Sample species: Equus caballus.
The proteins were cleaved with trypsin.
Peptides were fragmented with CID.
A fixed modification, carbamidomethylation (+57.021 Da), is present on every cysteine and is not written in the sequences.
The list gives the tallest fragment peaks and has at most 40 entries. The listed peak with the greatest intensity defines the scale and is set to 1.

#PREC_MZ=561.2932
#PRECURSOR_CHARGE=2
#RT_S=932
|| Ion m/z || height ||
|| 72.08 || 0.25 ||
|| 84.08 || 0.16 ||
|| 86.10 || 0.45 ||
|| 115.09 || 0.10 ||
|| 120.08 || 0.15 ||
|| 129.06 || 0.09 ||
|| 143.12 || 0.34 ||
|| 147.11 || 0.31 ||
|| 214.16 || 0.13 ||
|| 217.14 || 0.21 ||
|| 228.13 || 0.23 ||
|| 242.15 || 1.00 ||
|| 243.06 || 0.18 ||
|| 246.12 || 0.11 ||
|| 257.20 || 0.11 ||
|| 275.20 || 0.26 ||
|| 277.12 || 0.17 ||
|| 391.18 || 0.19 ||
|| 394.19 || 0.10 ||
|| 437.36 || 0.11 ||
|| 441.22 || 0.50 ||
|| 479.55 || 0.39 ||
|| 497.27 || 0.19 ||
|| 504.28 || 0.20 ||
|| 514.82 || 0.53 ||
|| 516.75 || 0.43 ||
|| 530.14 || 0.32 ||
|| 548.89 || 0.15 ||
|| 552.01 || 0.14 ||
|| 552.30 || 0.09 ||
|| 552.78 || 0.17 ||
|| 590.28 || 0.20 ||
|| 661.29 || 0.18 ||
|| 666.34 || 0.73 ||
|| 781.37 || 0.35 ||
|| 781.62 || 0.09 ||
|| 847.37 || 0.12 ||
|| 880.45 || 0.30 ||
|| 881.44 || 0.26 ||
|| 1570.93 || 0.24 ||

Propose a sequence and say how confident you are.
AGLVDDFEKK (confidence 99%)

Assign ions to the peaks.
b3 at 242.15, y5 at 666.34, imm. L/I at 86.10, y6 at 781.37, y1 at 147.11, y7 at 880.45, y2 at 275.20, imm. V at 72.08, y8^2 at 497.27, precursor-17^2 at 552.78, internal-FE at 277.12, imm. F at 120.08, a3 at 214.16, b8 at 847.37, y2-18 at 257.20, b2 at 129.06, precursor-18^2 at 552.30